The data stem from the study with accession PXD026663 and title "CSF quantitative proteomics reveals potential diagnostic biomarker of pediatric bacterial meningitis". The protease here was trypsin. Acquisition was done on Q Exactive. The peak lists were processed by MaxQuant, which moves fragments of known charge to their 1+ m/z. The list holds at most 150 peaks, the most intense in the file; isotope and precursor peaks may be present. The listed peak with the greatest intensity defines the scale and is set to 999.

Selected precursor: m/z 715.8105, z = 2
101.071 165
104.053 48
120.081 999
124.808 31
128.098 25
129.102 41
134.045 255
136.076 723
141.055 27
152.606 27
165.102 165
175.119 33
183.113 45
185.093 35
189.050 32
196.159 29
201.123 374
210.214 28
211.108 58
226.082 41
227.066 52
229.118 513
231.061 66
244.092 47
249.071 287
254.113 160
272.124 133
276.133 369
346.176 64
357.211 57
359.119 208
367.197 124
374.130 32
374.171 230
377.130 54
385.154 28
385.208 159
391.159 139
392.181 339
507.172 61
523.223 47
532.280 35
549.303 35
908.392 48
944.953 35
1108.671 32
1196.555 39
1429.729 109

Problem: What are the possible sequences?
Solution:
  EVYMPSSIFQDD, probability 99%

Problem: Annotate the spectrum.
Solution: [(120.08, "immonium F"), (136.08, "immonium Y"), (229.12, "b2"), (201.12, "a2"), (276.13, "internal FQ"), (392.18, "b3"), (249.07, "y2"), (134.05, "y1"), (374.17, "b3-18"), (359.12, "y3-18"), (101.07, "immonium Q"), (254.11, "internal PSS-18"), (385.21, "internal PSSI"), (391.16, "internal FQD"), (272.12, "internal PSS"), (231.06, "y2-18"), (507.17, "y4-17"), (211.11, "b2-18"), (377.13, "y3"), (104.05, "immonium M"), (908.39, "y8"), (523.22, "b4"), (244.09, "internal QD"), (185.09, "internal PS")]

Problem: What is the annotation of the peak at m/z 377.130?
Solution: mz=377.130; ion=y3; description=the last 3 residues (QDD), charge 1+

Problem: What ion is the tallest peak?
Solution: m/z 120.081 is labelled immonium F, which refers to the immonium ion of phenylalanine.